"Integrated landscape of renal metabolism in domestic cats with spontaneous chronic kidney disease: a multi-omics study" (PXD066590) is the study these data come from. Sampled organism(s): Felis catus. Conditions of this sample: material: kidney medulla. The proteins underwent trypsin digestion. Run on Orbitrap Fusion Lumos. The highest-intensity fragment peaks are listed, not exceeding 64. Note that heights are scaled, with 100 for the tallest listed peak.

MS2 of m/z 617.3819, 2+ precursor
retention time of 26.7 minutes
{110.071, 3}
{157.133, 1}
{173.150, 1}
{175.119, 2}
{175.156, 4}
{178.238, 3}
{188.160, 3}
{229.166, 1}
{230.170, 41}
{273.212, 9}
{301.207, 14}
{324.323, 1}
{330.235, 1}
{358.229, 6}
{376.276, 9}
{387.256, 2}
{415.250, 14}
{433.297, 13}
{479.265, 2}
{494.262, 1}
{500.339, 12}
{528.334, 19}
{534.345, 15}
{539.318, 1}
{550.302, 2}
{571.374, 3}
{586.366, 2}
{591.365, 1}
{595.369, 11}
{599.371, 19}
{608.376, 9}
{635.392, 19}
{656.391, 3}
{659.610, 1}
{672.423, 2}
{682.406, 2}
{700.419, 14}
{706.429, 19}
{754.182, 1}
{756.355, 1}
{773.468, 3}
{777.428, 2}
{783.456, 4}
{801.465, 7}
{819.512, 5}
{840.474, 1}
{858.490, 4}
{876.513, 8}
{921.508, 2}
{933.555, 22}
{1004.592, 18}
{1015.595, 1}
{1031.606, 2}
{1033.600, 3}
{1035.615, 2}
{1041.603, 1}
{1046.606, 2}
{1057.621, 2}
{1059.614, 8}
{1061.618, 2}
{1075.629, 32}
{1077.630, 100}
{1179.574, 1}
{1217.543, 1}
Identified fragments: 376.276 y1 | 433.297 y2 | 534.345 y3 | 635.392 y4 | 706.429 y5 | 819.512 y6 | 933.555 y8 | 301.207 b1 | 358.229 b2 | 415.250 b3 | 528.334 b4 | 599.371 b5 | 700.419 b6 | 801.465 b7 | 858.490 b8 | 682.406 b6-H2O | 783.456 b7-H2O | 840.474 b8-H2O | 273.212 a1 | 330.235 a2 | 387.256 a3 | 500.339 a4 | 571.374 a5 | 672.423 a6 | 773.468 a7 | 608.376 precursor-H2O^2+ | 230.170 tag ion
Putative peptide: (tmt)-AGGLATTGK(tmt)
How sure: high
Alternative assignments: -
Calculated monoisotopic mass: 1232.7494 Da
Matched intensity: 55%
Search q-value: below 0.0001
Protein: Fructose-1,6-bisphosphatase 1 (FBP1, A0ABI7WF20)
Taxon: Felis catus